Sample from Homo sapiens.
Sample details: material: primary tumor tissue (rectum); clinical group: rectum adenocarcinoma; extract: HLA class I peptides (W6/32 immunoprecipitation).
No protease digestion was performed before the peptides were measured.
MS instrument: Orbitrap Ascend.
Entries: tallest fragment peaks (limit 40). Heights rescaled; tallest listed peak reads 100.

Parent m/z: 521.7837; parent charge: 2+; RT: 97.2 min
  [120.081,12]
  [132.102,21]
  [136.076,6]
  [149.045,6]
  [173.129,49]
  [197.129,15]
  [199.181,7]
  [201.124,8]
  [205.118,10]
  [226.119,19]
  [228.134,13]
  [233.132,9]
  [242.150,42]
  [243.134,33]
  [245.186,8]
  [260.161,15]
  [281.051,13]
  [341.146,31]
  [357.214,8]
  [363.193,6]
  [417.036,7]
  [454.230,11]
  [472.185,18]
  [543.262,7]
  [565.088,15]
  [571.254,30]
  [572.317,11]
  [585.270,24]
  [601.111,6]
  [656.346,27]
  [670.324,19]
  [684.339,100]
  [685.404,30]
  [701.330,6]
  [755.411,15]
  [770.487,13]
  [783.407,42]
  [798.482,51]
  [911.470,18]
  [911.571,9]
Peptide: LPQDMVVQL [likely, 65%]; alternatively VPQDMVLQL [unlikely, 25%]; alternatively PQDMVVQLL [unlikely, 5%]
Another sequence also explains some of the peaks.
Fragment matches for the leading candidate:
* 684.339 = b6
* 783.407 = b7
* 242.150 = y2-H2O
* 243.134 = y2-NH3
* 341.146 = int(PQD)
* 571.254 = int(PQDMV)
* 656.346 = a6
* 585.270 = b5
* 132.102 = y1
* 670.324 = int(PQDMVV)
* 472.185 = int(PQDM)
* 911.470 = b8
* 260.161 = y2
* 755.411 = a7
* 572.317 = y5-NH3
* 454.230 = b4